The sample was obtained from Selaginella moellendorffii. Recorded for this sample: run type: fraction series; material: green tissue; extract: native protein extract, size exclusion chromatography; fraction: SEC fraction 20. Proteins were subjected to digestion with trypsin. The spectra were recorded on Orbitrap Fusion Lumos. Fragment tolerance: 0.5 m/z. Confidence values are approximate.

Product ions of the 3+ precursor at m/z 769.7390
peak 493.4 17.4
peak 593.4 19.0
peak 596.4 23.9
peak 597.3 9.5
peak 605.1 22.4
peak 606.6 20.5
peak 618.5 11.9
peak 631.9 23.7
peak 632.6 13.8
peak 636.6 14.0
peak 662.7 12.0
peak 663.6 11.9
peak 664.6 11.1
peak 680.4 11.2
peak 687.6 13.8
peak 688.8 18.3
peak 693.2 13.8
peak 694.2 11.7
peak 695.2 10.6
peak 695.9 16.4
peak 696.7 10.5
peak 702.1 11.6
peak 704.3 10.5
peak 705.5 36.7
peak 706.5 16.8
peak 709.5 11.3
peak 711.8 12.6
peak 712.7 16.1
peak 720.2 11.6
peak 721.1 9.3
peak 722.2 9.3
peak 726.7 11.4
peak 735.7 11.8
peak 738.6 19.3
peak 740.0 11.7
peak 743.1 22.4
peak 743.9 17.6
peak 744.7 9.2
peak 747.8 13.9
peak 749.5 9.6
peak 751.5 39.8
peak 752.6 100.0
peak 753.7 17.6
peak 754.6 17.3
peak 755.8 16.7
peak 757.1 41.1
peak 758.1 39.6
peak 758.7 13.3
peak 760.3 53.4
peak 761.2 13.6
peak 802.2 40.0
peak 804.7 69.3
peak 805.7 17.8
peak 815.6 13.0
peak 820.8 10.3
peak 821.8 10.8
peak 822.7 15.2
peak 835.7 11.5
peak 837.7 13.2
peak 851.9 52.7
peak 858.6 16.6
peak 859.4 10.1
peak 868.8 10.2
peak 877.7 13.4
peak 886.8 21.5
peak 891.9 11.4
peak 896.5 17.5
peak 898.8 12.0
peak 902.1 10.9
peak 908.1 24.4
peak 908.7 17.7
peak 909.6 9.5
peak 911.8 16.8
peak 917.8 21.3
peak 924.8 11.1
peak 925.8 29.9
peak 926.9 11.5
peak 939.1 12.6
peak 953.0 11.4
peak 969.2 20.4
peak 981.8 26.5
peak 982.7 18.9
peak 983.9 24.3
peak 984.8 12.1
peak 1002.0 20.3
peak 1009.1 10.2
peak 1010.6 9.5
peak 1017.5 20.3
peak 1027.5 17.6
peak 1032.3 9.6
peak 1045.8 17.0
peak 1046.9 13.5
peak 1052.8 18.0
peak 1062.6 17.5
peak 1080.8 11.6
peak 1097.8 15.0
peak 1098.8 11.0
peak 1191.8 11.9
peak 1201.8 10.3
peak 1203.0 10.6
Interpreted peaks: 493.4 y5; 606.6 y6; 618.5 b5; 705.5 y7; 706.5 y7+i; 752.6 b13²⁺; 802.2 b14²⁺; 804.7 y8; 805.7 y8+i; 851.9 b15²⁺; 917.8 y9; 981.8 b17²⁺; 1045.8 y10; 1046.9 y10+i; 1052.8 b19²⁺; 1062.6 b9; 1191.8 b10
Proposed sequence: QPQYTPM[+15.9949]SLEAQIVVIFAAGK (good)
Modified residues: oxidation on M7
Monoisotopic mass: 2306.1981 Da
Error: -1.2 ppm
Explained intensity: 28%
Bond coverage: 11 of 20
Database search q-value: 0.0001
Protein match: ATP synthase subunit alpha (atp1, F2YIA2)
Residues: 433-453
Observed mass: 2306.195 Da
Order not shown by the fragments: Q1-T5, P6-L9, G20-K21